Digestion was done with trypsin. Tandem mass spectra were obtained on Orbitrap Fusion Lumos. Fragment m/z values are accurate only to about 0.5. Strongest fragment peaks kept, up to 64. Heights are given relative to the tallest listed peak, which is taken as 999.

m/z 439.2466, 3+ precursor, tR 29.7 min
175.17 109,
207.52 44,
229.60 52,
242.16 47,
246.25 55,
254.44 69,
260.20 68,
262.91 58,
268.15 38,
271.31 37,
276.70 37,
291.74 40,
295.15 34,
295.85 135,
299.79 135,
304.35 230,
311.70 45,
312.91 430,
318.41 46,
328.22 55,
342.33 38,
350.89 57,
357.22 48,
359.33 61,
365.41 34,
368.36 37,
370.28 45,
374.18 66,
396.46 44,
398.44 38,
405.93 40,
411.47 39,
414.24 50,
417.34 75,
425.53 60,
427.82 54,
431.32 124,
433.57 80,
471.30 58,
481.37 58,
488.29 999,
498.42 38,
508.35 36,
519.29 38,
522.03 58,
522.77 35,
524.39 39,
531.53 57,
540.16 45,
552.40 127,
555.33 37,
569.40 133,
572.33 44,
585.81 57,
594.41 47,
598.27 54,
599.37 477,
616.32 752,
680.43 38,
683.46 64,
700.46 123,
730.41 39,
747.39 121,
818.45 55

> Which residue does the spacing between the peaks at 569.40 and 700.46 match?
The residue matching the gap of 131.06 is methionine (M), residue mass 131.04.

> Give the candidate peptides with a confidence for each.
KKLQAMQGGQAR
Assignment confidence: near certain
Other candidates: none in contention

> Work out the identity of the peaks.
y1: 175.17
y2: 246.25
b8^3+: 295.85
y6-H2O^2+: 299.79
b3: 370.28
y4: 431.32
prec-H2O^3+: 433.57
b4-NH3: 481.37
y5: 488.29
b4: 498.42
b5-NH3: 552.40
b5: 569.40
y11^2+: 594.41
y6: 616.32
b6: 700.46
y7: 747.39
y8: 818.45

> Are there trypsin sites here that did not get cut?
2 missed: after K1 and K2.